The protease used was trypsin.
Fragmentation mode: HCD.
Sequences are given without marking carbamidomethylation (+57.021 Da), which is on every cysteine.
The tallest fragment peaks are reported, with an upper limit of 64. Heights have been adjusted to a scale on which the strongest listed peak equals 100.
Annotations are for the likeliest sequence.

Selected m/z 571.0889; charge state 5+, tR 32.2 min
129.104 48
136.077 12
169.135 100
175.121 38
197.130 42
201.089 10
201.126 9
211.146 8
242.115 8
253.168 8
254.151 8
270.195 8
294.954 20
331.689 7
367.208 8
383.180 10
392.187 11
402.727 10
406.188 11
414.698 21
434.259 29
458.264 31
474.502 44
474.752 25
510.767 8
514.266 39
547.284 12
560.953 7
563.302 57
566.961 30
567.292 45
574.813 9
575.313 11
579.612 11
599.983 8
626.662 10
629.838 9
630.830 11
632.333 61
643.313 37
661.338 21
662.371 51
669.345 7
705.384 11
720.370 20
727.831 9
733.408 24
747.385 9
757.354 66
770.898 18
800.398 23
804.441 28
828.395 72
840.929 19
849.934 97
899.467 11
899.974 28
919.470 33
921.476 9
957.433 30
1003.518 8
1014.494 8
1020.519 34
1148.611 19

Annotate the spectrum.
[(175.121, "y1 +R"), (434.259, "y3 +MK"), (563.302, "y4 +E"), (662.371, "y5 +V"), (331.689, "y5 2+"), (733.408, "y6 +A"), (367.208, "y6 2+"), (804.441, "y7 +A"), (402.727, "y7 2+"), (919.470, "y8 +D"), (1020.519, "y9 +T"), (510.767, "y9 2+"), (1148.611, "y10 +K"), (574.813, "y10 2+"), (720.370, "y12 2+ +YQ"), (770.898, "y13 2+ +T"), (849.934, "y15 2+ +GT"), (566.961, "y15 3+"), (899.467, "y16 2+ +V"), (599.983, "y16 3+"), (632.333, "y17 3+ +P"), (270.195, "b2 +LR"), (514.266, "b4 +ED"), (643.313, "b5 +E"), (757.354, "b6 +N"), (828.395, "b7 +A"), (414.698, "b7 2+"), (957.433, "b8 +E"), (629.838, "y11-H2O 2+"), (840.929, "y15-H2O 2+"), (1003.518, "y18-H2O 2+"), (253.168, "b2-NH3"), (406.188, "b7-NH3 2+"), (800.398, "a7"), (169.135, "internal-PV-CO"), (197.130, "internal-PV"), (201.089, "internal-AE"), (254.151, "internal-PVG"), (136.077, "immonium Y"), (567.292, "y15 3+ iso1"), (575.313, "y10 2+ iso1")]

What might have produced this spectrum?
LREDENAEPVGTTYQKTDAAVEMKR [99%]

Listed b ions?
b2, b4, b5, b6, b7 and b8.

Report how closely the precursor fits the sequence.
Compared with the calculated m/z (571.0836), the error amounts to +9.2 ppm.

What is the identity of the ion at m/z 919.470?
m/z 919.470 is labelled y8, which refers to the last 8 residues (DAAVEMKR), charge 1+.

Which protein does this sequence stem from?
Drebrin (DBN1, Q16643), residues 150 to 174.